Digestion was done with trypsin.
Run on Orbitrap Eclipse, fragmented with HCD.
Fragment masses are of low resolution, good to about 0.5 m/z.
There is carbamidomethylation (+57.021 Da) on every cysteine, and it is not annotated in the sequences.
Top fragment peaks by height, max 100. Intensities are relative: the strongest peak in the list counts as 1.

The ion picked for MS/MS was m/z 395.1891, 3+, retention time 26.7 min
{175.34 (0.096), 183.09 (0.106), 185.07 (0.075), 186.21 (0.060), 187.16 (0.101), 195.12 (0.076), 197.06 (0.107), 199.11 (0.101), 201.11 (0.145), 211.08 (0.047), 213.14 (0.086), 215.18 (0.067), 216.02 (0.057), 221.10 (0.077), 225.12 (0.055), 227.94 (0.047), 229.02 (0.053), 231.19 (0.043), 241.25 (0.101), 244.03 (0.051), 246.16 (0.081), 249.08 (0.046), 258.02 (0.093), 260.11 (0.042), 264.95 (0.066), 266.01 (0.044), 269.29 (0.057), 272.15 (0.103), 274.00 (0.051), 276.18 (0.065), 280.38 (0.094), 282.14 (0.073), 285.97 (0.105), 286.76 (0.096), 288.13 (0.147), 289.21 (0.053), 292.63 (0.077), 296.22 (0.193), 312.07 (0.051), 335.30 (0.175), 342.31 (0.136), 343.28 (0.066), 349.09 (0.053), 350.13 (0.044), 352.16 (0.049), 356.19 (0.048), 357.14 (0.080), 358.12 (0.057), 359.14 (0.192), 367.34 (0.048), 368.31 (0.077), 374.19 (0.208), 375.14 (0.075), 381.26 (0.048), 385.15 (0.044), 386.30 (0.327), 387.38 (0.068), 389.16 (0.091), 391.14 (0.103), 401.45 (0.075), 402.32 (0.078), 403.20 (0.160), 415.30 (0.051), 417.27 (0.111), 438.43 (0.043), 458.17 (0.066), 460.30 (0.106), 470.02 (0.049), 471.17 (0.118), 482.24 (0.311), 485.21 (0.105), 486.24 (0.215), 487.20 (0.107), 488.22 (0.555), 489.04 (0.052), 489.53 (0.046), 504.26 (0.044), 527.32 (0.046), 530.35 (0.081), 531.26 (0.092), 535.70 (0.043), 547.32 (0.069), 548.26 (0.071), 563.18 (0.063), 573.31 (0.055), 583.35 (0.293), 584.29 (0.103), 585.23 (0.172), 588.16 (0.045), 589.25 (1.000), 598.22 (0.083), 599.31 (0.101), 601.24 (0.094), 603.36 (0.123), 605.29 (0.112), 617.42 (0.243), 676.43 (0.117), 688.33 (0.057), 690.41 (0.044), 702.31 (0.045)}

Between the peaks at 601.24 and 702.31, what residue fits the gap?
Gap: 101.07 | Match: threonine (T) | Residue mass: 101.05

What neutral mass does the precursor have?
From (m/z − 1.00728) × 3 we get 1182.545 Da.

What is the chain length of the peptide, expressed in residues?
It has 9 residues.

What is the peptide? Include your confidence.
RSDELTFCR
Confidence: 98%

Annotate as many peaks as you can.
b4 (488.22), y3 (482.24), y4 or b5-H2O (583.35), b3 (359.14), y2 (335.30), b5 (601.24), b4 M+1 (489.04), b6 (702.31)

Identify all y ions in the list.
y2 and y3.

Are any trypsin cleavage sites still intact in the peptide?
It contains 1, located after R1.